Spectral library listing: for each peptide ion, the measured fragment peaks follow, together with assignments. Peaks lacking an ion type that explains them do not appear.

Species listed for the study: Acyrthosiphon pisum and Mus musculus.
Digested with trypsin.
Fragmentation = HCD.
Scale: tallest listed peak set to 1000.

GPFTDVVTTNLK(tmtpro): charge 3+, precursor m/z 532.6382
  120.081 / 175 immonium F
  155.082 / 172 b2
  173.128 / 17 internal-VT-28
  175.108 / 32 internal-TT-28
  183.113 / 47 internal-VT-18
  185.092 / 50 internal-TT-18
  187.108 / 30 internal-DV-28
  198.087 / 22 internal-TN-18
  201.124 / 32 internal-VT
  203.103 / 32 internal-TT
  215.103 / 21 internal-DV
  216.098 / 57 internal-TN
  217.082 / 34 internal-TD
  217.134 / 52 internal-PF-28
  245.129 / 31 internal-PF
  249.124 / 17 internal-FT
  274.155 / 25 a3
  282.706 / 20 y2^2+
  302.150 / 54 b3
  305.215 / 166 intact tag
  314.171 / 17 internal-DVV
  316.150 / 64 internal-TDV
  317.145 / 20 internal-TTN
  328.166 / 45 internal-PFT-18
  346.140 / 22 internal-FTD-18
  346.176 / 28 internal-PFT
  364.150 / 46 internal-FTD
  375.203 / 21 a4
  381.738 / 19 y4-17^2+
  385.188 / 48 b4-18
  403.198 / 40 b4
  415.219 / 25 internal-TDVV
  451.320 / 1000 y1
  461.203 / 103 internal-PFTD
  463.219 / 19 internal-FTDV
  500.214 / 65 b5-18
  518.225 / 111 b5
  560.270 / 34 internal-PFTDV
  564.404 / 273 y2
  589.298 / 49 a6
  599.282 / 87 b6-18
  617.293 / 136 b6
  661.421 / 160 y3-17
  678.447 / 131 y3
  688.365 / 21 a7
  698.352 / 28 b7-18
  716.359 / 47 b7
  762.468 / 88 y4-17
  779.493 / 38 y4
  799.398 / 17 b8-18
  863.518 / 41 y5-17
  880.544 / 27 y5
Probability: 99%